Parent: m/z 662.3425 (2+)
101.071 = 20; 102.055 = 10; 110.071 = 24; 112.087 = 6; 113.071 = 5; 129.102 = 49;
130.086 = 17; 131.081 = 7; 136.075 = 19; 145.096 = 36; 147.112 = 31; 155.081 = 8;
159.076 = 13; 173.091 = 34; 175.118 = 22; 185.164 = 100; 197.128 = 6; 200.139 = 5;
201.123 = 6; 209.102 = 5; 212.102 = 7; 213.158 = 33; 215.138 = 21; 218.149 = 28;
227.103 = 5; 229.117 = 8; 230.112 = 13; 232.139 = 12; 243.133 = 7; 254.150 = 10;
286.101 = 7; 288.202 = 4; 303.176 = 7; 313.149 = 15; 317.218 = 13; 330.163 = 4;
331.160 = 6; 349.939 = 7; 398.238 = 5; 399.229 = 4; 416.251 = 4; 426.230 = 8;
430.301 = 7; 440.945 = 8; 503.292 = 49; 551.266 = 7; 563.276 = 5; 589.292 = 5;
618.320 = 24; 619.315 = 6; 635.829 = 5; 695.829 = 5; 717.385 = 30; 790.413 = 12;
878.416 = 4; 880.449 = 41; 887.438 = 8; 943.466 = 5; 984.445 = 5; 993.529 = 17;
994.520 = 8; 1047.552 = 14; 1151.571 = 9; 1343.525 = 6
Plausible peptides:
1. TAGTLYVDGGTIR [90%]
PTMs: none
Formula: C57H94N16O20
Monoisotopic mass: 1322.6830 Da
Bonds covered: 10 of 12
Protein match: Uncharacterized protein (NITMOv2_1264, A0A0K2GAR3)
Taxon: Nitrospira moscoviensis
Neutral mass: 1322.670 Da
Order taken from the database: T1-A2, G10-T11
Assignments:
R-NH3 immonium	112.087
Y immonium	136.075
a2	145.096
b2-H2O	155.081
b2	173.091
y1	175.118
b3-H2O	212.102
b3	230.112
y2	288.202
b4-H2O	313.149
b4	331.160
b5-H2O	426.230
y5	503.292
b6-H2O	589.292
y6	618.320
y7	717.385
b9	878.416
y8	880.449
y9	993.529

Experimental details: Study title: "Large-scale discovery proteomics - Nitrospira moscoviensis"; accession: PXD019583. The sample is from Nitrospira moscoviensis. Experimental condition: run type: fraction series; strain: M-1; genome: NZ_CP011801.1; material: cells; medium: NOB mineral salts medium with nitrite; setting: membrane bioreactor, steady state; extract: soluble protein fraction, high pH reversed-phase fractionated; fraction: high pH fraction 3. Digest: trypsin. The peptides were measured on Q Exactive.